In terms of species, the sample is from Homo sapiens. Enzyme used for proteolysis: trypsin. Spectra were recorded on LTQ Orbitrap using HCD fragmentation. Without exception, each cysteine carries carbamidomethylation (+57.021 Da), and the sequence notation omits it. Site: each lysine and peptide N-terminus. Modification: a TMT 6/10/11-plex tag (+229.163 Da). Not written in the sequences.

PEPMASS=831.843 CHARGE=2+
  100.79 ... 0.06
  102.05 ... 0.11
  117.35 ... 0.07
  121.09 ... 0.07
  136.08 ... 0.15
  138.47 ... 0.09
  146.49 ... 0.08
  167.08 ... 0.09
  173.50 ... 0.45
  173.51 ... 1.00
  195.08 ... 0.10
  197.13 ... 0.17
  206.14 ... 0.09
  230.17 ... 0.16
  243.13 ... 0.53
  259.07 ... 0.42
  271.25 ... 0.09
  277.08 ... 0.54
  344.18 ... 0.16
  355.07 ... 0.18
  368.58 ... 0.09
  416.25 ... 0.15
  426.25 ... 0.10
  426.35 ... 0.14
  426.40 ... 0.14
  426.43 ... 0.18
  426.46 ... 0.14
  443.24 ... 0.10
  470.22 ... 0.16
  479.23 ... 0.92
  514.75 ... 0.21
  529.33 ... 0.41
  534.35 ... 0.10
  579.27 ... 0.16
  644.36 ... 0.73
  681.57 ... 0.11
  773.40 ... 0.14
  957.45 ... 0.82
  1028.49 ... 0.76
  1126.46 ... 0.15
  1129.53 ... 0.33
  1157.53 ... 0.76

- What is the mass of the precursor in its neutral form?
  Result 1661.671 Da; calc: (m/z − 1.00728) × 2.

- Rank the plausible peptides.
  WLDES[Phospho]DAEM[Oxidation]EL
Chance of being right: 99%

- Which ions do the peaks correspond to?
  957.45	b(6)-H3PO4+
1028.49	b(7)-H3PO4+
1157.53	b(8)-H3PO4+
644.36	b(3)+
243.13	y(2)-H2O+
529.33	b(2)+
230.17	tag ion
344.18	y(3)-CH4SO+
416.25	b(1)+
1126.46	b(7)+
773.40	b(4)+
102.05	E immonium

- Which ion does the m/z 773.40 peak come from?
  m/z 773.40 corresponds to b(4)+, i.e. the first 4 residues (WLDE), charge 1+.